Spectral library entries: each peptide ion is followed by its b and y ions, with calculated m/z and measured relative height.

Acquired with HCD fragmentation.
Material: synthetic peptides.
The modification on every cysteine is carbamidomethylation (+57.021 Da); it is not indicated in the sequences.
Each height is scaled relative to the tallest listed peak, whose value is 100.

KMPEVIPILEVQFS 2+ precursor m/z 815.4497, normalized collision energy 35
- 106.050[20] "y1"
- 253.118[72] "y2"
- 260.143[10] "b2"
- 381.177[19] "y3"
- 398.225[32] "b7²⁺"
- 454.767[12] "b8²⁺"
- 480.245[5] "y4"
- 486.238[8] "b4"
- 511.309[25] "b9²⁺"
- 575.831[42] "b10²⁺"
- 585.307[23] "b5"
- 609.288[2] "y5"
- 625.365[6] "b11²⁺"
- 689.394[2] "b12²⁺"
- 698.391[100] "b6"
- 722.372[2] "y6"
- 795.443[7] "b7"
- 908.527[68] "b8"
- 932.509[13] "y8"
- 1021.611[34] "b9"
- 1045.593[2] "y9"
- 1150.654[75] "b10"
- 1249.722[22] "b11"
- 1377.781[10] "b12"

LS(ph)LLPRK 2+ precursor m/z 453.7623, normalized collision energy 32
- 147.113[2] "y1"
- 257.179[8] "y4²⁺"
- 281.090[4] "b2"
- 303.214[2] "y2"
- 313.721[2] "y5²⁺"
- 394.174[1] "b3"
- 397.220[2] "y6²⁺"
- 400.267[100] "y3"
- 513.351[39] "y4"
- 626.435[17] "y5"
- 793.433[2] "y6"

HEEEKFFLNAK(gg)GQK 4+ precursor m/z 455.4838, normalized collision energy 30
- 147.113[35] "y1"
- 267.109[29] "b2"
- 275.171[7] "y2"
- 287.669[5] "y4²⁺"
- 323.188[6] "y5²⁺"
- 332.193[100] "y3"
- 354.175[6] "b8³⁺"
- 392.189[7] "b9³⁺"
- 396.151[17] "b3"
- 400.682[20] "b6²⁺"
- 474.217[63] "b7²⁺"
- 496.581[4] "b11³⁺"
- 525.194[25] "b4"
- 530.759[32] "b8²⁺"
- 574.331[31] "y4"
- 587.780[13] "b9²⁺"
- 623.299[36] "b10²⁺"
- 645.368[25] "y5"
- 653.289[26] "b5"
- 744.367[4] "b11²⁺"
- 759.411[11] "y6"
- 800.357[7] "b6"
- 947.426[5] "b7"
- 1060.510[4] "b8"

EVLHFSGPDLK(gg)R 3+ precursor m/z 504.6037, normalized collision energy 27
- 175.119[19] "y1"
- 229.118[19] "b2"
- 265.674[12] "y3²⁺"
- 371.714[100] "y5²⁺"
- 400.225[20] "y6²⁺"
- 417.257[71] "y2"
- 479.261[10] "b4"
- 530.341[55] "y3"
- 585.804[22] "y9²⁺"
- 626.330[23] "b5"
- 642.346[52] "y10²⁺"
- 645.368[90] "y4"
- 669.346[10] "b11²⁺"
- 742.421[24] "y5"
- 770.383[30] "b7"
- 799.442[10] "y6"
- 982.463[19] "b9"
- 1033.542[12] "y8"

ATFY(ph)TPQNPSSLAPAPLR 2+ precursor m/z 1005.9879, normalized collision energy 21
- 175.119[9] "y1"
- 320.160[1] "b3"
- 385.256[26] "y3"
- 456.293[2] "y4"
- 553.346[100] "y5"
- 563.190[20] "b4"
- 624.383[47] "y6"
- 664.238[43] "b5"
- 674.373[10] "y13²⁺"
- 724.896[17] "y14²⁺"
- 737.467[8] "y7"
- 824.499[7] "y8"
- 846.411[11] "y15²⁺"
- 889.349[14] "b7"
- 911.531[3] "y9"
- 919.945[17] "y16²⁺"
- 970.469[2] "y17²⁺"
- 1003.392[49] "b8"
- 1008.584[81] "y10"
- 1100.445[2] "b9"
- 1122.627[24] "y11"
- 1187.477[3] "b10"
- 1250.685[3] "y12"
- 1274.509[3] "b11"
- 1347.738[84] "y13"
- 1387.593[14] "b12"
- 1448.786[20] "y14"
- 1458.630[37] "b13"
- 1626.720[9] "b15"
- 1836.857[3] "b17"

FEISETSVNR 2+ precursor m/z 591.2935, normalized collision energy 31
- 175.119[8] "y1"
- 277.118[86] "b2"
- 289.162[4] "y2"
- 388.230[3] "y3"
- 390.202[4] "b3"
- 453.238[1] "y8²⁺"
- 475.262[12] "y4"
- 477.234[2] "b4"
- 576.310[30] "y5"
- 705.353[24] "y6"
- 792.385[100] "y7"
- 905.469[76] "y8"
- 1034.511[8] "y9"

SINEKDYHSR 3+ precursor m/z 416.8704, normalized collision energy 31
- 175.119[49] "y1"
- 200.109[24] "y3²⁺"
- 201.123[21] "b2"
- 262.151[45] "y2"
- 281.640[20] "y4²⁺"
- 315.166[4] "b3"
- 339.154[3] "y5²⁺"
- 399.210[43] "y3"
- 403.201[41] "y6²⁺"
- 467.723[18] "y7²⁺"
- 524.744[47] "y8²⁺"
- 562.273[73] "y4"
- 677.300[100] "y5"
- 687.331[3] "b6"
- 805.395[51] "y6"
- 934.438[9] "y7"

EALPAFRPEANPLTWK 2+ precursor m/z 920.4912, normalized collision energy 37
- 147.113[53] "y1"
- 201.087[100] "b2"
- 314.171[12] "b3"
- 333.192[68] "y2"
- 411.224[4] "b4"
- 434.240[41] "y3"
- 598.807[4] "b11²⁺"
- 629.329[2] "b6"
- 644.377[18] "y5"
- 647.333[3] "b12²⁺"
- 758.420[2] "y6"
- 763.909[7] "y13²⁺"
- 785.430[15] "b7"
- 829.457[3] "y7"
- 847.438[2] "b15²⁺"
- 882.483[4] "b8"
- 1011.526[17] "b9"
- 1055.552[7] "y9"
- 1082.563[9] "b10"
- 1196.606[86] "b11"
- 1211.653[2] "y10"
- 1293.659[4] "b12"
- 1358.722[2] "y11"
- 1406.743[11] "b13"
- 1507.790[9] "b14"
- 1526.811[19] "y13"

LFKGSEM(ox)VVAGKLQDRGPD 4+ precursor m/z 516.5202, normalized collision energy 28
- 134.045[2] "y1"
- 261.160[6] "b2"
- 288.119[1] "y3"
- 331.679[2] "b6²⁺"
- 385.875[4] "y11³⁺"
- 405.197[25] "b7²⁺"
- 444.220[4] "y4"
- 454.731[6] "b8²⁺"
- 464.746[5] "y8²⁺"
- 467.910[3] "y13³⁺"
- 493.257[22] "y9²⁺"
- 528.775[100] "y10²⁺"
- 559.247[5] "y5"
- 578.309[98] "y11²⁺"
- 601.640[40] "y17³⁺"
- 627.844[37] "y12²⁺"
- 650.663[46] "y18³⁺"
- 662.351[9] "b6"
- 687.306[9] "y6"
- 701.361[3] "y13²⁺"
- 800.390[12] "y7"
- 809.386[19] "b7"
- 837.909[12] "y16²⁺"
- 908.455[10] "b8"
- 985.506[2] "y9"
- 1056.543[2] "y10"

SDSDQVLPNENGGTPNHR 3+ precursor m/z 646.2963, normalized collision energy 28
- 175.119[3] "y1"
- 203.066[19] "b2"
- 262.140[2] "y4²⁺"
- 290.098[5] "b3"
- 312.178[2] "y2"
- 405.125[6] "b4"
- 426.707[2] "y8²⁺"
- 523.274[15] "y4"
- 533.184[8] "b5"
- 548.250[4] "y10²⁺"
- 596.776[100] "y11²⁺"
- 624.321[2] "y5"
- 632.252[10] "b6"
- 653.318[60] "y12²⁺"
- 681.343[4] "y6"
- 702.853[18] "y13²⁺"
- 738.364[9] "y7"
- 745.336[5] "b7"
- 766.882[6] "y14²⁺"
- 824.395[6] "y15²⁺"
- 852.407[8] "y8"
- 867.911[8] "y16²⁺"
- 981.450[4] "y9"
- 1095.493[3] "y10"
- 1192.545[12] "y11"
- 1305.629[1] "y12"

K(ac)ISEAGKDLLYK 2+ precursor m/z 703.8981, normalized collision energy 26
- 147.113[11] "y1"
- 284.197[31] "b2"
- 310.176[23] "y2"
- 371.229[9] "b3"
- 423.260[4] "y3"
- 492.772[1] "b9²⁺"
- 500.271[5] "b4"
- 536.344[12] "y4"
- 549.314[1] "b10²⁺"
- 562.303[25] "y10²⁺"
- 571.309[6] "b5"
- 618.845[7] "y11²⁺"
- 651.371[5] "y5"
- 756.425[2] "b7"
- 779.466[2] "y6"
- 836.488[20] "y7"
- 871.452[11] "b8"
- 907.525[20] "y8"
- 984.536[8] "b9"
- 1036.567[11] "y9"
- 1097.620[24] "b10"
- 1123.599[100] "y10"
- 1236.683[6] "y11"
- 1260.683[15] "b11"

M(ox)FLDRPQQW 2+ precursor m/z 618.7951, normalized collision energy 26
- 205.097[36] "y1"
- 295.111[72] "b2"
- 333.156[25] "y2"
- 408.195[56] "b3"
- 452.721[13] "b7²⁺"
- 471.743[2] "y7²⁺"
- 516.750[98] "b8²⁺"
- 523.222[12] "b4"
- 545.277[2] "y8²⁺"
- 558.267[29] "y4"
- 679.323[40] "b5"
- 714.368[22] "y5"
- 776.376[3] "b6"
- 829.395[88] "y6"
- 904.435[50] "b7"
- 942.479[100] "y7"
- 1032.493[40] "b8"
- 1089.548[17] "y8"

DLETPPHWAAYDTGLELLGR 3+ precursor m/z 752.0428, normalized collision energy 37
- 175.119[56] "y1"
- 229.118[100] "b2"
- 232.140[32] "y2"
- 345.224[22] "y3"
- 358.161[27] "b3"
- 458.309[49] "y4"
- 587.351[67] "y5"
- 700.435[21] "y6"
- 757.457[63] "y7"
- 801.407[19] "y14²⁺"
- 858.504[81] "y8"
- 898.460[35] "y16²⁺"
- 973.531[33] "y9"
- 1047.489[10] "b9"
- 1118.526[11] "b10"
- 1207.632[26] "y11"
- 1278.669[51] "y12"
- 1464.748[35] "y13"
- 1698.860[13] "y15"